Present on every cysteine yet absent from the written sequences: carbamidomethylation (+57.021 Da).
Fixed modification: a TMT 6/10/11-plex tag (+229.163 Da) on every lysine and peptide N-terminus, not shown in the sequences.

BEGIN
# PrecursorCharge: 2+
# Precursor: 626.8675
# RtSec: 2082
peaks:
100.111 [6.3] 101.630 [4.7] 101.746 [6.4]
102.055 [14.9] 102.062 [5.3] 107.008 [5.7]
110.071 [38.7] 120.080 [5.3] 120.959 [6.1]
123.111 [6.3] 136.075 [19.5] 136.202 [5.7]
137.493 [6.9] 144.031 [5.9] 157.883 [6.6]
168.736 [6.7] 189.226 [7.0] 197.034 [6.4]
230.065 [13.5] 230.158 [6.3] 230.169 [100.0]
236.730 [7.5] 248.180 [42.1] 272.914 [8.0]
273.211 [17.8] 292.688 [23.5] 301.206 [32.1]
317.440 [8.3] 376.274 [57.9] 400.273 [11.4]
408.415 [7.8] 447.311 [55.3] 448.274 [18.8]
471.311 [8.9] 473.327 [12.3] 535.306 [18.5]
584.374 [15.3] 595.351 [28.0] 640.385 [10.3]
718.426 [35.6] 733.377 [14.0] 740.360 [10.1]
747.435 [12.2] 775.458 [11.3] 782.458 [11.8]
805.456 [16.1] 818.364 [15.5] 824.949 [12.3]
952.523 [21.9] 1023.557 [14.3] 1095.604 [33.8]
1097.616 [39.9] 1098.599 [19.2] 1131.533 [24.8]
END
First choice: AFSPASSK (confidence 0.95)
Mods: only the fixed ones
Calculated mass: 1251.7229 Da
Precursor mass error: -1.9 ppm
Organism: Felis catus
Observed mass: 1251.720 Da
Assigned peaks: y1 376.274, y5 718.426, y6 805.456, y7 952.523, b1 301.206, b2 448.274, b3 535.306, a1 273.211, immonium F 120.080, intact tag 230.169

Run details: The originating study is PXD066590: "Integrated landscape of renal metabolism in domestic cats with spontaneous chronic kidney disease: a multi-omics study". organism=Felis catus. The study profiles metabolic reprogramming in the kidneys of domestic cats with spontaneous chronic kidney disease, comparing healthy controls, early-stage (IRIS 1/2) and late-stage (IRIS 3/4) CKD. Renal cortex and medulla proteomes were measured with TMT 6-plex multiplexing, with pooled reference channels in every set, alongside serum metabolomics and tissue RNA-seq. Proteins were proteolysed with trypsin. What were the spectra measured on? Orbitrap Fusion Lumos.